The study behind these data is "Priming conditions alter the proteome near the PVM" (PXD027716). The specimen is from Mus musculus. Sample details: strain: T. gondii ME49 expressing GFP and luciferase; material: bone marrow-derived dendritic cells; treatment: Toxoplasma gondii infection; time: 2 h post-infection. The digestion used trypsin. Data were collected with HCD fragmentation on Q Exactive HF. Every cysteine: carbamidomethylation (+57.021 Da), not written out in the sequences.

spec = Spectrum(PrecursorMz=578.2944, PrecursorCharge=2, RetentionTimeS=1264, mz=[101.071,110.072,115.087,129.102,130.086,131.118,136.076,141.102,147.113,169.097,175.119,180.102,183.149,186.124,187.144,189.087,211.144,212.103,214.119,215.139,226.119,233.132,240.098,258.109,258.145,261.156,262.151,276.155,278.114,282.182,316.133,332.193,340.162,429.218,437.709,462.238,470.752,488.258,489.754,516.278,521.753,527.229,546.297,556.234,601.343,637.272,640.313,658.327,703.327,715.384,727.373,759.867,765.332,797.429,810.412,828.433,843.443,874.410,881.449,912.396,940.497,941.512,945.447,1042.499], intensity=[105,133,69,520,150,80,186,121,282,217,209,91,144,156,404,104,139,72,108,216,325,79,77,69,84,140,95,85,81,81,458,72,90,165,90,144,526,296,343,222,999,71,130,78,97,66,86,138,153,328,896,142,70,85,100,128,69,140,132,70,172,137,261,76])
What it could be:
#1 IPAM(ox)PNPSANK (99%)
Mods: oxidation on M4
Chemical formula: C49H82N14O16S
Monoisotopic mass: 1154.5754 Da
Bonds covered: 8 of 10
Source protein: 2'-5'-oligoadenylate synthase 3 (Oas3, Q8VI93)
Measured neutral mass: 1154.574 Da
Stretches of unproven order: P5-N6, P7-S8
Peak assignments: 147.113 -> y1, 261.156 -> y2, 332.193 -> y3, 516.278 -> y5, 727.373 -> y7, 874.410 -> y8, 437.709 -> y8++, 945.447 -> y9, 1042.499 -> y10, 521.753 -> y10++, 211.144 -> b2, 282.182 -> b3, 429.218 -> b4, 640.313 -> b6, 129.102 -> y1-H2O, 130.086 -> y1-NH3, 810.412 -> y8-CH4SO, 881.449 -> y9-CH4SO, 489.754 -> y10-CH4SO++, 183.149 -> a2, 546.297 -> prec-CH4SO++, 316.133 -> PAM(ox) internal, 527.229 -> PAM(ox)PN internal